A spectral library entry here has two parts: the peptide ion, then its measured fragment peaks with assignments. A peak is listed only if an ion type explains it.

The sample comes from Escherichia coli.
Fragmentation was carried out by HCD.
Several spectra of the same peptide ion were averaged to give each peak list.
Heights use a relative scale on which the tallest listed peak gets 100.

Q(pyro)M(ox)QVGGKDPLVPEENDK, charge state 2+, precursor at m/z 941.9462
731.320: 100 = y_6; 387.133: 35 = b_3
779.366: 20 = b_8-CH4SO; 259.074: 20 = b_2
323.135: 20 = b_3-CH4SO; 585.216: 17 = PEEND internal
376.183: 17 = y_3; 1040.524: 16 = y_9
227.103: 16 = PE internal; 843.366: 16 = b_8
505.226: 15 = y_4; 358.173: 14 = y_3-H2O
147.113: 14 = y_1; 262.139: 12 = y_2
356.145: 12 = PEE internal; 470.189: 11 = PEEN internal
714.297: 11 = y_6-NH3; 1088.583: 10 = b_11-CH4SO
487.214: 9 = y_4-H2O; 634.270: 9 = y_5
211.145: 9 = PL internal; 199.108: 9 = PE-CO internal
276.102: 8 = M(ox)Q internal; 830.393: 8 = y_7
458.207: 8 = a_4; 1152.576: 8 = b_11
713.312: 8 = y_6-H2O; 195.077: 7 = b_2-CH4SO
130.087: 7 = y_1-NH3; 486.202: 7 = b_4
1053.511: 6 = b_10; 425.242: 5 = DPLV internal
186.124: 5 = GK internal; 183.150: 5 = PL-CO internal
422.208: 4 = b_4-CH4SO; 359.156: 4 = y_3-NH3
342.214: 4 = VGGK internal
Probability: 99%

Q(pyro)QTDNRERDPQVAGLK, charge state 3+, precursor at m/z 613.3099
789.868: 100 = b_14++; 563.748: 93 = b_9++
147.113: 72 = y_1; 129.103: 61 = y_1-H2O
130.087: 59 = y_1-NH3; 846.416: 52 = b_15++
712.443: 36 = y_7; 725.836: 25 = b_12++
240.096: 25 = b_2; 676.303: 16 = b_11++
761.352: 15 = b_13++; 317.218: 14 = y_3
691.876: 13 = y_12++
Probability: 99%

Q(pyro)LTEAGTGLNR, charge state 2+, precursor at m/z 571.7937
617.339: 100 = y_6; 688.376: 73 = y_7
231.098: 35 = TE internal; 437.204: 34 = b_4-H2O
459.269: 34 = y_4; 326.170: 30 = b_3
175.120: 28 = y_1; 308.162: 25 = b_3-H2O
213.088: 24 = TE-H2O internal; 225.124: 19 = b_2
102.056: 18 = immonium E; 560.317: 18 = y_5
817.417: 15 = y_8; 203.104: 14 = TE-CO internal
670.365: 13 = y_7-H2O; 197.129: 12 = a_2
101.072: 12 = AG-CO internal; 289.163: 12 = y_2
599.328: 12 = y_6-H2O; 799.404: 10 = y_8-H2O
302.137: 10 = TEA internal; 455.215: 9 = b_4
272.136: 9 = y_2-NH3; 129.066: 9 = AG internal
460.279: 8 = y_4 isotope; 508.242: 7 = b_5-H2O
171.114: 6 = GL internal; 409.211: 6 = y_8++
158.093: 6 = y_1-NH3; 402.247: 6 = y_3
112.088: 3 = immonium R-NH3
Probability: 99%

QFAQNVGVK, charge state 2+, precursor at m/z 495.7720
129.103: 100 = y_1-H2O; 715.411: 30 = y_7
147.113: 30 = y_1; 486.768: 28 = parent-H2O++
120.081: 25 = immonium F; 303.203: 20 = y_3
130.087: 19 = y_1-NH3; 516.315: 18 = y_5
727.354: 18 = b_7-H2O; 627.348: 16 = y_6-NH3
101.072: 15 = a_1; 248.140: 13 = a_2
402.272: 9 = y_4; 571.267: 9 = b_5-H2O
258.125: 7 = b_2-H2O; 246.182: 6 = y_2
644.372: 5 = y_6; 698.384: 5 = y_7-NH3
259.108: 5 = b_2-NH3; 670.333: 5 = b_6-H2O
347.173: 4 = b_3
Probability: 99%